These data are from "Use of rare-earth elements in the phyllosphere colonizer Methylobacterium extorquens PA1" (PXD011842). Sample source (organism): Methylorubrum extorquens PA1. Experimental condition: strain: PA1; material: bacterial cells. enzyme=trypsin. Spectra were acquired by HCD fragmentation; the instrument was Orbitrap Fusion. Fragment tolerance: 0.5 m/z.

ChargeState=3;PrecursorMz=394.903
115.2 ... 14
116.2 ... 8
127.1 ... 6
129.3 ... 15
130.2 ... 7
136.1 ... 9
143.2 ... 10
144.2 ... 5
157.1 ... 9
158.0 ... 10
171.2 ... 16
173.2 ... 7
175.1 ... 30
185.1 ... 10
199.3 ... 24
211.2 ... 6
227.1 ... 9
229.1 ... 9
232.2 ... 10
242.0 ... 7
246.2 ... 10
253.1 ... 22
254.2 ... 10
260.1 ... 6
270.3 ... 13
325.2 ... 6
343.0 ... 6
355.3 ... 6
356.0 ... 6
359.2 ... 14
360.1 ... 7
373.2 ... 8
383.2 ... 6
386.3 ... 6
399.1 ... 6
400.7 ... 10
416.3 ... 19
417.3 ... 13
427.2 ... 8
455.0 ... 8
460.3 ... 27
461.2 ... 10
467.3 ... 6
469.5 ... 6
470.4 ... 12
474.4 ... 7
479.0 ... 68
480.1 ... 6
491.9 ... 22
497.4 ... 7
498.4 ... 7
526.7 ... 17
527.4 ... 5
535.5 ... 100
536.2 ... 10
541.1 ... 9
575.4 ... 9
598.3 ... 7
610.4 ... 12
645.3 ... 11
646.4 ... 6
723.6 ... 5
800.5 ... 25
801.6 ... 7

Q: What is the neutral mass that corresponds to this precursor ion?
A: Subtract 1.00728 from the m/z and multiply the result by 3: 1181.687 Da.

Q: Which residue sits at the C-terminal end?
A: Arginine, R.

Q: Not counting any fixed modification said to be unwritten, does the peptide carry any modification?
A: No reportable modification.

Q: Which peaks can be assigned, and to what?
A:
ion	m/z
y_1	175.1
y_2	246.2
y_3	359.2
y_4	460.3
y_5	575.4
y_7	800.5
y_7^2+	400.7
y_8^2+	479.0
y_9^2+	535.5
b_2	227.1
b_3	383.2
b_6	723.6
b_8^2+	469.5
y_1-H2O	157.1
a_2	199.3
a_3	355.3
y_4 isotope	461.2
y_7 isotope	801.6

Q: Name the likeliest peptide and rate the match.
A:
1. LLRPQDTLAR: confident, 99%

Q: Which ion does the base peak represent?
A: m/z 535.5 = y_9^2+; the last 9 residues (LRPQDTLAR), charge 2+.